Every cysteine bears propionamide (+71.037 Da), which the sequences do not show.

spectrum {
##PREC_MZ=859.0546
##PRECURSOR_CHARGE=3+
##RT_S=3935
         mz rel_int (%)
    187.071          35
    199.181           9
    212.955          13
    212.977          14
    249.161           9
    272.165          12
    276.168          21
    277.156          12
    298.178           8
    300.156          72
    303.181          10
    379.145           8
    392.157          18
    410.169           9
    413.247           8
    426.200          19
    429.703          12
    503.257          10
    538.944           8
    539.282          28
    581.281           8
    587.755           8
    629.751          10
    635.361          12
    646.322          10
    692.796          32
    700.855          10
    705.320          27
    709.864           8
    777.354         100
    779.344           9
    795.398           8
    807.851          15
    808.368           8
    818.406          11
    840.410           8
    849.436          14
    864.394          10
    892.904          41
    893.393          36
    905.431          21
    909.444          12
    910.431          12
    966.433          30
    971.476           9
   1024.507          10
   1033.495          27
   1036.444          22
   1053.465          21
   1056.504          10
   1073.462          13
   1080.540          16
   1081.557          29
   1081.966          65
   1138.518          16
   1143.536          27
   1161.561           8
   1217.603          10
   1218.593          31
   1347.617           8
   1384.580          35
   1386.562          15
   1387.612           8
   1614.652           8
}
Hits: {"GELLGCFGLTEPNHGSDPSGMETR": "near certain"}
Modified residues: only the fixed ones
Chemical formula: C107H167N31O39S2
Theoretical neutral mass: 2574.1479 Da
Cleavages seen: 12 of 23
From protein: Glutaryl-CoA dehydrogenase, mitochondrial (GCDH, Q2KHZ9)
Precursor neutral mass: 2574.142 Da
Annotated peaks:
- y7, 777.354
- b3, 300.156
- y20++, 1081.966
- y17++, 892.904
- y13, 1384.580
- b2, 187.071
- y13++, 692.796
- y18++, 966.433
- y10, 1036.444
- y2, 276.168
- y19++, 1053.465
- y21++, 1138.518
- y15++, 807.851
- y20-NH3++, 1073.462
- a3, 272.165
- y16++, 864.394
- b4, 413.247
- GCF internal, 379.145
- y15, 1614.652
Probably co-isolated: QISNLQQSISDAEQR/2 at m/z 858.93, with y2 303.181, y4 503.257, y6 705.320, y7 818.406, y8 905.431, y9 1033.495, y10 1161.561

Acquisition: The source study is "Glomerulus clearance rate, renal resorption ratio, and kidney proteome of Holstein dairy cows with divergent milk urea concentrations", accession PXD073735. Sampled organism(s): Bos taurus. Conditions of this sample: strain: German Holstein; material: kidney cortex and medulla; medium: total mixed ration, 15% crude protein. The protease used was trypsin. MS/MS acquired on Q Exactive HF.